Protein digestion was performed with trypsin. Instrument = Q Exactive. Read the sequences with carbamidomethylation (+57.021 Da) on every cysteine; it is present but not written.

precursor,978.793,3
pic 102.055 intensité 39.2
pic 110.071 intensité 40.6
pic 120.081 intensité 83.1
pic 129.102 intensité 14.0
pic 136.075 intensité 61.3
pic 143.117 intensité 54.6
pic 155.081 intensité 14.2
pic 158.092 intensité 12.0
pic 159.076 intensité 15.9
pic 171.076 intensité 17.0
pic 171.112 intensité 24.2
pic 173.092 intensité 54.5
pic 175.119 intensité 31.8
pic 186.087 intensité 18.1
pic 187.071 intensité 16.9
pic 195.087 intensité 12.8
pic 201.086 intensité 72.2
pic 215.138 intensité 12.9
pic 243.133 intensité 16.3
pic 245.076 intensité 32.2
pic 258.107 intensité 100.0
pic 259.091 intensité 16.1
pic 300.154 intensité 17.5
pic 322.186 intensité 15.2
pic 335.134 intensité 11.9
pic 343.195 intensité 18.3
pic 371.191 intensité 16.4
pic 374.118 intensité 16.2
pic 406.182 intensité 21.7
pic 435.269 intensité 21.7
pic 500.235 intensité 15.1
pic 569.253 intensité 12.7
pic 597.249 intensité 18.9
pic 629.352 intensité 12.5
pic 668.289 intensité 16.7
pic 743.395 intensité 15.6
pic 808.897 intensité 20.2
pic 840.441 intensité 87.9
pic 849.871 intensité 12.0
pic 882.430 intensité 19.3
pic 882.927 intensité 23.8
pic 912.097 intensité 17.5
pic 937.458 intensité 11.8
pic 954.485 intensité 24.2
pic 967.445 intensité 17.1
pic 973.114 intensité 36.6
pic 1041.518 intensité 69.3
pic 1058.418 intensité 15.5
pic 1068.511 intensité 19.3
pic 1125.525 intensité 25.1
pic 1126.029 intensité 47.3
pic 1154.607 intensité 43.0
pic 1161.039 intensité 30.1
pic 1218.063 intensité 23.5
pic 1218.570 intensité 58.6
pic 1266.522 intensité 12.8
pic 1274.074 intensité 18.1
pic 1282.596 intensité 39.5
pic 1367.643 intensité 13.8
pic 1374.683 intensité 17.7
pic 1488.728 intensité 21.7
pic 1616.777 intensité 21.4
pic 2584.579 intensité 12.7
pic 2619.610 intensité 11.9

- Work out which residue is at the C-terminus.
  Arginine (R)

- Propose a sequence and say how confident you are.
  AEGLENADEELFGANGYISNPNGHIFR (prob. 99%)

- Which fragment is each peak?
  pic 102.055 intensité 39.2 immonium E
pic 110.071 intensité 40.6 immonium H
pic 120.081 intensité 83.1 immonium F
pic 129.102 intensité 14.0 none
pic 136.075 intensité 61.3 immonium Y
pic 143.117 intensité 54.6 internal GL-CO
pic 155.081 intensité 14.2 none
pic 158.092 intensité 12.0 y1-NH3
pic 159.076 intensité 15.9 internal EG-CO
pic 171.076 intensité 17.0 none
pic 171.112 intensité 24.2 internal GL
pic 173.092 intensité 54.5 a2
pic 175.119 intensité 31.8 y1
pic 186.087 intensité 18.1 internal NA
pic 187.071 intensité 16.9 internal EG
pic 195.087 intensité 12.8 internal GH
pic 201.086 intensité 72.2 b2
pic 215.138 intensité 12.9 internal LE-CO
pic 243.133 intensité 16.3 internal LE
pic 245.076 intensité 32.2 internal DE
pic 258.107 intensité 100.0 b3
pic 259.091 intensité 16.1 internal EE
pic 300.154 intensité 17.5 internal EGL
pic 322.186 intensité 15.2 y2
pic 335.134 intensité 11.9 internal NGY
pic 343.195 intensité 18.3 a4
pic 371.191 intensité 16.4 b4
pic 374.118 intensité 16.2 internal DEE
pic 406.182 intensité 21.7 internal PNGH
pic 435.269 intensité 21.7 y3
pic 500.235 intensité 15.1 b5
pic 569.253 intensité 12.7 none
pic 597.249 intensité 18.9 b6-NH3
pic 629.352 intensité 12.5 y5
pic 668.289 intensité 16.7 b7-NH3
pic 743.395 intensité 15.6 y6
pic 808.897 intensité 20.2 y15++
pic 840.441 intensité 87.9 y7
pic 849.871 intensité 12.0 none
pic 882.430 intensité 19.3 y16++
pic 882.927 intensité 23.8 y16++ isotope
pic 912.097 intensité 17.5 y25+++
pic 937.458 intensité 11.8 y8-NH3
pic 954.485 intensité 24.2 y8
pic 967.445 intensité 17.1 none
pic 973.114 intensité 36.6 precursor-NH3+++
pic 1041.518 intensité 69.3 y9
pic 1058.418 intensité 15.5 b10
pic 1068.511 intensité 19.3 none
pic 1125.525 intensité 25.1 y20++
pic 1126.029 intensité 47.3 y20++ isotope
pic 1154.607 intensité 43.0 y10
pic 1161.039 intensité 30.1 y21++
pic 1218.063 intensité 23.5 y22++
pic 1218.570 intensité 58.6 y22++ isotope
pic 1266.522 intensité 12.8 none
pic 1274.074 intensité 18.1 y23-NH3++
pic 1282.596 intensité 39.5 y23++
pic 1367.643 intensité 13.8 y25++
pic 1374.683 intensité 17.7 y12
pic 1488.728 intensité 21.7 y13
pic 1616.777 intensité 21.4 y15
pic 2584.579 intensité 12.7 none
pic 2619.610 intensité 11.9 none